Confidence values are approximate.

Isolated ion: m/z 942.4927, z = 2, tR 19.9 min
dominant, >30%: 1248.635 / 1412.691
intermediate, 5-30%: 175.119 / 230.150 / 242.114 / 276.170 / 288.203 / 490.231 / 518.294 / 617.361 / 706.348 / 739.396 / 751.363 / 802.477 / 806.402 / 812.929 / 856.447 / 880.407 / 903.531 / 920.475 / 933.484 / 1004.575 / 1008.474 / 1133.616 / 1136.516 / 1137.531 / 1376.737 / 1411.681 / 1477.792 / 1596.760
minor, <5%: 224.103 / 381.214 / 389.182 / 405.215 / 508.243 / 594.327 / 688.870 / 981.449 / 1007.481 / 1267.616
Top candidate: ATSFTKDETTGKVTEIR (prob. 99%)
Molecular formula: C80H134N22O30
Calculated mass: 1882.9636 Da
Matched intensity: 59%
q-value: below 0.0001
From protein: glutamine--tRNA ligase (SMACR_03036, A0A8S8ZTZ8)
Position in protein: 506-522
Neutral mass: 1882.971 Da
Residues whose order the peaks leave open: A1-T2, G11-K12, T14-E15
Fragment ions: 175.12 y1 | 230.15 int. TK | 242.11 b3-H2O | 288.20 y2 | 389.18 b4-H2O | 490.23 b5-H2O | 508.24 b5 | 518.29 y4 | 617.36 y5 | 688.87 y12²⁺ | 739.40 y13²⁺ | 751.36 b7 | 802.48 y7 | 812.93 y14²⁺ | 856.45 y15²⁺ | 880.41 b8 | 903.53 y8 | 933.48 prec-H2O²⁺ | 981.45 b9 | 1004.58 y9 | 1133.62 y10 | 1248.64 y11 | 1267.62 b12 | 1376.74 y12 | 1477.79 y13 | 1596.76 b15

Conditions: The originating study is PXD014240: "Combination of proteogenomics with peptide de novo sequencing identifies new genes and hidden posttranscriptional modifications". Sampled organism(s): Sordaria macrospora. The sample: strain: R19027 (wild type); genotype: wild type; genome: PRJNA391581; material: mycelium; time: 7 days; medium: BMM liquid medium; method: trypsin digestion, pH 8. Digestion: trypsin.